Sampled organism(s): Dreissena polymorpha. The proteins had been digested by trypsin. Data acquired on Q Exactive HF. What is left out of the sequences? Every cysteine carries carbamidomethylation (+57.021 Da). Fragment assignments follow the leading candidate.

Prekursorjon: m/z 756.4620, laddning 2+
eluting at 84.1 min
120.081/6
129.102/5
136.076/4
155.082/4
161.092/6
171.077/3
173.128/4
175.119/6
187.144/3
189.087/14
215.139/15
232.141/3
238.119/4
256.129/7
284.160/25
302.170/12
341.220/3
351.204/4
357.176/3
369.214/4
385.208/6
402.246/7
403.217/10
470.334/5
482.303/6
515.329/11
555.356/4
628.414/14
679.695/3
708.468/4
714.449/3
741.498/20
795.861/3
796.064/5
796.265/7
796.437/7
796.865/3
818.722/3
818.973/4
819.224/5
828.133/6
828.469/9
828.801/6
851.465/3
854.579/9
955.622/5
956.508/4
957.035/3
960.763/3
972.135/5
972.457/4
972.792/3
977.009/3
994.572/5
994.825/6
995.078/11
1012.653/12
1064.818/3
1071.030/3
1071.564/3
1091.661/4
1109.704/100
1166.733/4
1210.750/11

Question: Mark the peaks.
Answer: internal PG = 155.08, a2 = 161.09, b2-H2O = 171.08, y1 = 175.12, internal IT-CO = 187.14, b2 = 189.09, internal IT = 215.14, y2 = 232.14, internal TPG-H2O = 238.12, internal TPG = 256.13, b3-H2O = 284.16, b3 = 302.17, internal LVAG = 341.22, internal TPGT = 357.18, internal ITPG = 369.21, b4-H2O = 385.21, y4 = 402.25, b4 = 403.22, y5 = 515.33, y11^2 = 555.36, y6 = 628.41, y7 = 741.50, y8 = 854.58, y9 = 955.62, y10 = 1012.65, y11 = 1109.70, y12 = 1210.75

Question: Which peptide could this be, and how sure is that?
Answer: TSITPGTILILVAGR
Posterior probability: 99%

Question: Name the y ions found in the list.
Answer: y1, y2, y4, y5, y6, y7, y8, y9, y10, y11 and y12.

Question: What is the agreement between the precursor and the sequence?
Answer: From the calculated m/z, 756.4614, an error of +0.8 ppm follows.

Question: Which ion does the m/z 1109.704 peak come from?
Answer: For m/z 1109.704, the assignment is y11: the last 11 residues (PGTILILVAGR), charge 1+.

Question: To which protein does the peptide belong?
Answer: Large ribosomal subunit protein eL6 (DPMN_010615, A0A9D4RZ92), residues 65 to 79.